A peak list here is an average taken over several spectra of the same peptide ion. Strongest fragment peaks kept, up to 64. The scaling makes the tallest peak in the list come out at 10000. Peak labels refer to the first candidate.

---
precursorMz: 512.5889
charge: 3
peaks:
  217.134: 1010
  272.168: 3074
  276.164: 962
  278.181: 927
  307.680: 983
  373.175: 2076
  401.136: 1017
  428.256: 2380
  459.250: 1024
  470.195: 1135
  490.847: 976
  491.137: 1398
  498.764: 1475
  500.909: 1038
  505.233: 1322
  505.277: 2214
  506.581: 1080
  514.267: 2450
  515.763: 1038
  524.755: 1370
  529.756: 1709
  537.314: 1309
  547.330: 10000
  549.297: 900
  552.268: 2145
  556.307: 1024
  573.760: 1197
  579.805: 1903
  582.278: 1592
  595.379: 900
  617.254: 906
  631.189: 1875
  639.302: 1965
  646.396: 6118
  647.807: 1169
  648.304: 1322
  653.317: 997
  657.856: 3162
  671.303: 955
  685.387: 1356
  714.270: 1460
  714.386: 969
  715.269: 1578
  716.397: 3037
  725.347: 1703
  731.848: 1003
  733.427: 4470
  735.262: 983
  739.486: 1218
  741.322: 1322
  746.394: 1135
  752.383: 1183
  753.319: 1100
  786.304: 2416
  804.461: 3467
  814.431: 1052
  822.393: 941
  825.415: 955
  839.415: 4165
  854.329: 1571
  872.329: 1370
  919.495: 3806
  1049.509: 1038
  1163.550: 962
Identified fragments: y2+ = 272.168 | FK internal = 276.164 | b4-H2O+ = 470.195 | MDED internal = 491.137 | p-H2O+++ = 506.581 | y9-H2O++ = 515.763 | y4+ = 547.330 | y10-NH3++ = 573.760 | y10++ = 582.278 | b5+ = 617.254 | y5+ = 646.396 | y11++ = 647.807 | y11++ isotope = 648.304 | b6-H2O+ = 714.270 | y6-NH3+ = 716.397 | y6+ = 733.427 | y7+ = 804.461 | b8-H2O+ = 872.329 | y8+ = 919.495 | y10+ = 1163.550
Peptide call: QLMDEDASVFKPR
Posterior probability: 99%
Formula: C66H106N18O22S
Bonds covered: 8 of 12
Order not shown by the fragments: Q1-L2, D4-E5, F10-K11, P12-R13

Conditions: The biological material was derived from Zea mays. Fragmentation mode: CID.